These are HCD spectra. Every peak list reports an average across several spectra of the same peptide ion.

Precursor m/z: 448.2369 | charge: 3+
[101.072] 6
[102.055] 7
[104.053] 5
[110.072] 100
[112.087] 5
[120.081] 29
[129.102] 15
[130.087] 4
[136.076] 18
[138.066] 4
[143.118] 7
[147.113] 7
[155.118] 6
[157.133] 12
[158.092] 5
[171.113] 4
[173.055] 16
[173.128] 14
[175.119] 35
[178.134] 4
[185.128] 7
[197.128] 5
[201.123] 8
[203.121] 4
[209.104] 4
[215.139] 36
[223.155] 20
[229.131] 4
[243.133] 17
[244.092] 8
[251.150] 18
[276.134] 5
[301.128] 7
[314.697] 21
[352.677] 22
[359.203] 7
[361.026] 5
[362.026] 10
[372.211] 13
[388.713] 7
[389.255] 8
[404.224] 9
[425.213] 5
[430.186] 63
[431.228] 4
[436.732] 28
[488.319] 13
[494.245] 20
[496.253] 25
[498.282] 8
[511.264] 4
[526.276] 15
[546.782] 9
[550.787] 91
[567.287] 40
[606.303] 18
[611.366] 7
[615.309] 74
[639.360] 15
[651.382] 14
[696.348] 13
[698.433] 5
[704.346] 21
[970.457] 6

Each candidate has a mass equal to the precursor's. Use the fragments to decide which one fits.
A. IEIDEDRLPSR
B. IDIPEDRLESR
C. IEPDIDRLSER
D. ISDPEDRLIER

The answer is A. The matched b and y ions number 9 for A, 2 for B, 4 for C and 3 for D.

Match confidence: near certain, 99%
Assignments:
102.055  E immonium
112.087  R-NH3 immonium
158.092  y1-NH3+
175.119  y1+
215.139  a2+
243.133  b2+
314.697  y5++
359.203  y3+
372.211  y6++
436.732  y7++
494.245  y8++
550.787  y9++
606.303  y10-H2O++
611.366  y5-NH3+
615.309  y10++
970.457  y8-NH3+